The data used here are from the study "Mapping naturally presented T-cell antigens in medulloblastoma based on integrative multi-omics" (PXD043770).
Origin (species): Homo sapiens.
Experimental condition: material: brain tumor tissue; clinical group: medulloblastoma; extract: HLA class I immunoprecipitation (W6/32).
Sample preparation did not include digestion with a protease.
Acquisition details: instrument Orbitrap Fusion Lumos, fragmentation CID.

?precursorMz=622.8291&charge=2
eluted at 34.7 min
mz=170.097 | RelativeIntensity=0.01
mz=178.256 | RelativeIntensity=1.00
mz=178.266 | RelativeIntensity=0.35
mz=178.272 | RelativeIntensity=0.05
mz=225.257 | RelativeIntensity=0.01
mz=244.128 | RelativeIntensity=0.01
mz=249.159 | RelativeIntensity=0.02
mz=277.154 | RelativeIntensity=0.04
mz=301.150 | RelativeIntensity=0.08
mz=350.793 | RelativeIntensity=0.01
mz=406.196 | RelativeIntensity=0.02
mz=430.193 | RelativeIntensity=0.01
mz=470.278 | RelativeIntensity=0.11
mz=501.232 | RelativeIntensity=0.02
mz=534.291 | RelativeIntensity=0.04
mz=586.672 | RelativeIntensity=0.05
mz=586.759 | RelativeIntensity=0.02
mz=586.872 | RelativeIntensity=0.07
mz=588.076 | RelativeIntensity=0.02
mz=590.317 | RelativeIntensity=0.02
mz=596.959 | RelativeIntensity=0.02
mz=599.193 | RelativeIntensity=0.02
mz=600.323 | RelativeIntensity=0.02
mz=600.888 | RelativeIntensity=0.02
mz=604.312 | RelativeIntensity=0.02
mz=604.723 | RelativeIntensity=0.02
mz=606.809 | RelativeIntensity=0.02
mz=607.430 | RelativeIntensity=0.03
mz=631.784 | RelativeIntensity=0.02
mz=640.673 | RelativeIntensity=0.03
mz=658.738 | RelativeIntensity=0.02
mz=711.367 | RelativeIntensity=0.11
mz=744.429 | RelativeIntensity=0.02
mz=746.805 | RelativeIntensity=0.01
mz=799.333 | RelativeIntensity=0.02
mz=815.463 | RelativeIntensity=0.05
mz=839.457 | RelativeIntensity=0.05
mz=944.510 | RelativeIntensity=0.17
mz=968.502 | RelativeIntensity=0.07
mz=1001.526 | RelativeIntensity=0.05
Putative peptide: IYEKPLAEGPQ (confidence 99%)
Elemental formula: C57H89N13O18
Explained intensity: 28%
Backbone bonds with an ion: 7 of 10
From protein: Cysteine-rich protein 2 (CRIP2, P52943)
Location: 76-86
Organism: Homo sapiens
Precursor neutral mass: 1243.644 Da
Order taken from the database: I1-Y2, P5-L6, P10-Q11
Peaks accounted for: 244.128 is y2; 249.159 is a2; 277.154 is b2; 301.150 is y3; 406.196 is b3; 430.193 is y4; 501.232 is y5; 534.291 is b4; 711.367 is y7; 744.429 is b6; 815.463 is b7; 839.457 is y8; 944.510 is b8; 968.502 is y9; 1001.526 is b9